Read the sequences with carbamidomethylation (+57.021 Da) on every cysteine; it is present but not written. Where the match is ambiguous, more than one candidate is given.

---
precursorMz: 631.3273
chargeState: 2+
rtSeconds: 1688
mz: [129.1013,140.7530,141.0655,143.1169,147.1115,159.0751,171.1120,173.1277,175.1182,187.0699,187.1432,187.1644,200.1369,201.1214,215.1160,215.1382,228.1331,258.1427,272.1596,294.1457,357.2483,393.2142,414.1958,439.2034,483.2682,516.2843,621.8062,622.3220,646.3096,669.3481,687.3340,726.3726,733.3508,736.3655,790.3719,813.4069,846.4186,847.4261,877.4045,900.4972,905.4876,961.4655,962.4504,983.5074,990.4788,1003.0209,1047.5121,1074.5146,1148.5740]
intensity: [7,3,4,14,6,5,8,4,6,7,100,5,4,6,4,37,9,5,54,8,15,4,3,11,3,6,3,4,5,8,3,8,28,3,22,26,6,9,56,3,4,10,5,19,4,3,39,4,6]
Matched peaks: y1 147.11; y2 294.15; y3 393.21; y6 733.35; y7 790.37; y8 877.40; y8(2+) 439.20; y9 990.48; y10 1047.51; b2 215.14; b3 272.16; y1-H2O 129.10; y6-CH4SO 669.35; y7-CH4SO 726.37; y8-CH4SO 813.41; y10-CH4SO 983.51; a2 187.14; precursor-H2O(2+) 622.32; internal LG-CO 143.12; internal LG 171.11; internal IS-CO 173.13; internal IS 201.12; internal GIS 258.14
Putative peptide: TLGISGPQDVM[+15.9949]K 0.99
Chemical formula: C53H92N14O19S
Mass error: +1.3 ppm
Explained intensity: 78%
Backbone bonds with an ion: 8 of 11
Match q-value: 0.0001
From protein: Isoleucine--tRNA ligase, cytoplasmic (iars-1, Q21926)
Position in protein: 101-112
Stretches of unproven order: T1-L2, P7-D9

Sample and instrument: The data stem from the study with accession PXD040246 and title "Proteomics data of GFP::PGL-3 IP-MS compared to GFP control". Sampled organism(s): Caenorhabditis elegans. Conditions of this sample: material: embryos; treatment: heat stress (26 °C); extract: GFP-Trap immunoprecipitation. For digestion, trypsin was used. Data were collected with HCD fragmentation on Orbitrap Exploris 480.